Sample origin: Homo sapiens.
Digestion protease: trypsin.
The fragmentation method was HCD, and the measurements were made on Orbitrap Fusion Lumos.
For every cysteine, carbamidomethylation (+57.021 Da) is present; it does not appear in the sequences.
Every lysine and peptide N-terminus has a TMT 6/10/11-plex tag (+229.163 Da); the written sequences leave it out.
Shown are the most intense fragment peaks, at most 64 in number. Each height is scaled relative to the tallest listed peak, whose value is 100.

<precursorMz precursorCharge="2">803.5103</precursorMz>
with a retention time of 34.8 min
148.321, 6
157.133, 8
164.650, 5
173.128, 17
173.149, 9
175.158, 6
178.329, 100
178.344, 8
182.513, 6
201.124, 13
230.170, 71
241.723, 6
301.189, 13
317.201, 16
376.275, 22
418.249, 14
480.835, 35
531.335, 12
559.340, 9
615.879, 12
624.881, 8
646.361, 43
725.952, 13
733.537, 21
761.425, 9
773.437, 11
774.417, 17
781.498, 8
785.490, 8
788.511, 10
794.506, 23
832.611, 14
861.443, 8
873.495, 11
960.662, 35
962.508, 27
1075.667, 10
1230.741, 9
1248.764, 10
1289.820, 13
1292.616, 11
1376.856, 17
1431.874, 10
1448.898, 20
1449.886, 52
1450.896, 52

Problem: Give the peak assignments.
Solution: y1+ (376.275) | y2+ (733.537) | y3+ (832.611) | y4+ (960.662) | y4++ (480.835) | y7+ (1289.820) | b1+ (317.201) | b2+ (418.249) | b3+ (531.335) | b4+ (646.361) | b5+ (774.417) | b6+ (873.495) | b7+ (1230.741) | b7++ (615.879) | precursor-H2O++ (794.506) | cleaved tag (230.170)

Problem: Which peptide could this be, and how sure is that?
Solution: STLDQVKK 99%

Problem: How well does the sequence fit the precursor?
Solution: Theoretical m/z = 803.5108, thus error = -0.6 ppm.

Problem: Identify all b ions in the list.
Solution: b1, b2, b3, b4, b5, b6 and b7.